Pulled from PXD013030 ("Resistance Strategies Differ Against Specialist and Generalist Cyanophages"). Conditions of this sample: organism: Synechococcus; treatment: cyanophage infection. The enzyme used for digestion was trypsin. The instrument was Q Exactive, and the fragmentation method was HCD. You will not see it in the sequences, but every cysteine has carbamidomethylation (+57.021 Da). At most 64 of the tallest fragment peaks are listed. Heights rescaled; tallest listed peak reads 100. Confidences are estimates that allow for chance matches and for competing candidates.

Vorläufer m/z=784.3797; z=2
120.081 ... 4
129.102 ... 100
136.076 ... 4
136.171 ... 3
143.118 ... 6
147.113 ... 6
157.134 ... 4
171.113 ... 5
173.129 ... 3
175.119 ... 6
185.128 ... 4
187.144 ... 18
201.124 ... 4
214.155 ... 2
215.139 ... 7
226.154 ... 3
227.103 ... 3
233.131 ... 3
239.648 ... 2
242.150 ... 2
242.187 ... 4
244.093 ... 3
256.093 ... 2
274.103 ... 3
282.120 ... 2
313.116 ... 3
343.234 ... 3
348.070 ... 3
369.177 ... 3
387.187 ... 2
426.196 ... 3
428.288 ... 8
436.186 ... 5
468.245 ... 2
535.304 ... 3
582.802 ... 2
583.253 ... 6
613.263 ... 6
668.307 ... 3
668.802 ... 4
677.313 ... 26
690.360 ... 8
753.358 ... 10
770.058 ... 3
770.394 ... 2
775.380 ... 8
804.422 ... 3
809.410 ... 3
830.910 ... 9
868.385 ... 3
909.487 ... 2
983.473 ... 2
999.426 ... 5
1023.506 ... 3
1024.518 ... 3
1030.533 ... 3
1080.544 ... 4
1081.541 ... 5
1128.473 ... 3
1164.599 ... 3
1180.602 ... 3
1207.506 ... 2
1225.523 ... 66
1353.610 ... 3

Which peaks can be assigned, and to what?
147.113: y1 +K, 436.186: y3 +CE, 583.253: y4 +F, 753.358: y6 +GL, 868.385: y7 +D, 999.426: y8 +M, 1128.473: y9 +E, 1225.523: y10 +P, 613.263: y10 2+, 1353.610: y11 +K, 677.313: y11 2+, 215.139: b2 +TL, 343.234: b3 +K, 129.102: y1-H2O, 1207.506: y10-H2O, 668.307: y11-H2O 2+, 668.802: y11-NH3 2+, 187.144: a2, 775.380: p-H2O 2+, 143.118: internal GL-CO, 171.113: internal GL, 226.154: internal KP, 227.103: internal PE, 242.187: internal LK, 120.081: imm F

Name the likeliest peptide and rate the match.
#1 TLKPEMDGLFCEK [99%]